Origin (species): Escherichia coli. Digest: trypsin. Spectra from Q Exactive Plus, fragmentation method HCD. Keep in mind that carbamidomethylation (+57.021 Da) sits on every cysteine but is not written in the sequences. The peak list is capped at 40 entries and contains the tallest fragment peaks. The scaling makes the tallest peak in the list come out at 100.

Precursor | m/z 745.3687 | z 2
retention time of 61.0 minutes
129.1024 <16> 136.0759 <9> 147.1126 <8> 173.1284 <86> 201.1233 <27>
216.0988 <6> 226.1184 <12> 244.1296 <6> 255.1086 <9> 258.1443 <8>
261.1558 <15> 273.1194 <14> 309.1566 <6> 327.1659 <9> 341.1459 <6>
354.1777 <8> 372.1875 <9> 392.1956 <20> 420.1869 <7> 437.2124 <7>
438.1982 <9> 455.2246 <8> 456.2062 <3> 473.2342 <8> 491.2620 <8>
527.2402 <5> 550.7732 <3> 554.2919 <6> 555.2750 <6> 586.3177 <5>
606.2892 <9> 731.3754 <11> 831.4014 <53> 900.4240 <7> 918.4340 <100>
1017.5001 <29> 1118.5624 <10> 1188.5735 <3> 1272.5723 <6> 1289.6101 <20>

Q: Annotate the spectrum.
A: y_1-H2O at 129.1024, y_1 at 147.1126, a_2 at 173.1284, b_2 at 201.1233, int NT at 216.0988, int PQ at 226.1184, y_2-NH3 at 244.1296, int GNT-H2O at 255.1086, b_3 at 258.1443, y_2 at 261.1558, int GNT at 273.1194, int PQD at 341.1459, b_4-H2O at 354.1777, b_4 at 372.1875, y_3 at 392.1956, b_5-H2O at 455.2246, b_5-NH3 at 456.2062, b_5 at 473.2342, y_4 at 491.2620, y_10-H2O^2 at 550.7732, b_6-H2O at 554.2919, b_6-NH3 at 555.2750, y_5 at 606.2892, y_7 at 831.4014, y_8-H2O at 900.4240, y_8 at 918.4340, y_9 at 1017.5001, y_12 at 1289.6101

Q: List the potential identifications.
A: {"SIGNTVSPQDVMNK": "99%"}